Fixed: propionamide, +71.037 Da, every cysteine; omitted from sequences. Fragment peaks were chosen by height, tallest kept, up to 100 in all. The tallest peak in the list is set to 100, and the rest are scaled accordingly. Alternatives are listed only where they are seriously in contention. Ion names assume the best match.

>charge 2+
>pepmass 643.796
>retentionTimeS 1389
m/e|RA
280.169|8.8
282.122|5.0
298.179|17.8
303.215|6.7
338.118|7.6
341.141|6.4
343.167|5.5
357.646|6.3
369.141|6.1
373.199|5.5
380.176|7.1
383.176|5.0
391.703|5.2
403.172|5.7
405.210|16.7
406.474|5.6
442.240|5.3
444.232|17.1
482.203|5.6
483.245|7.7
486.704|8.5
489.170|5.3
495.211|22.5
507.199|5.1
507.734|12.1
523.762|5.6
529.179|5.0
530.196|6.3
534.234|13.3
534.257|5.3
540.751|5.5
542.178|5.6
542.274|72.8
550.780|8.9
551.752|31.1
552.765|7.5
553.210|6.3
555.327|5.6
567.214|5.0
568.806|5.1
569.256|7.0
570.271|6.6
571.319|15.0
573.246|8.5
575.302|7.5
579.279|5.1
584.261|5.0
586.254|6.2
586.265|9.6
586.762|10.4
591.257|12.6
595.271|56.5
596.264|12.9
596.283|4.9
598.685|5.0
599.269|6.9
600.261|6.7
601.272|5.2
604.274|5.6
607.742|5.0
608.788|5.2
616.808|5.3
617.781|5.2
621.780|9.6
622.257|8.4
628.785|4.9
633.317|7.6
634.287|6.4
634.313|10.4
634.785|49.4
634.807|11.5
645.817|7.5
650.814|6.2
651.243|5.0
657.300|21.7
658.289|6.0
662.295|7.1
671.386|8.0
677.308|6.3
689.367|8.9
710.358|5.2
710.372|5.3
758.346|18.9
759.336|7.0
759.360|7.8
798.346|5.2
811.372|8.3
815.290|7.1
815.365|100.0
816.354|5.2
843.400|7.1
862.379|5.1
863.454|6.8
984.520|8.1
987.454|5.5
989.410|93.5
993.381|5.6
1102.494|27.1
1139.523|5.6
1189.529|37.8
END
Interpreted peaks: 405.21: y3 +TER, 542.27: y4 +H, 657.30: y5 +D, 758.35: y6 +T, 815.37: y7 +G, 989.41: y8 +C, 495.21: y8(2+), 1102.49: y9 +L, 551.75: y9(2+), 1189.53: y10 +S, 595.27: y10(2+), 298.18: b3 +PSL, 798.35: y7-17, 486.70: y8-17(2+), 586.27: y10-18(2+), 586.76: y10-17(2+), 280.17: b3-18, 634.79: precursor-18(2+)
Likeliest peptide: PSLCGTDHTER 0.99
Formula: C51H83N17O20S | Monoisotopic mass: 1285.5721 Da | Intensity explained: 52% | Protein: Protein kinase C beta type (PRKCB, P05771) | Protein positions: 148-158 | Cleavage: one end was not made by the enzyme

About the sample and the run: Taxonomy: Homo sapiens. Sample details: material: cerebral cortex; clinical group: chronic traumatic encephalopathy; extract: sarkosyl-insoluble fraction. Enzymatic digestion was performed using trypsin. Source instrument: timsTOF Pro.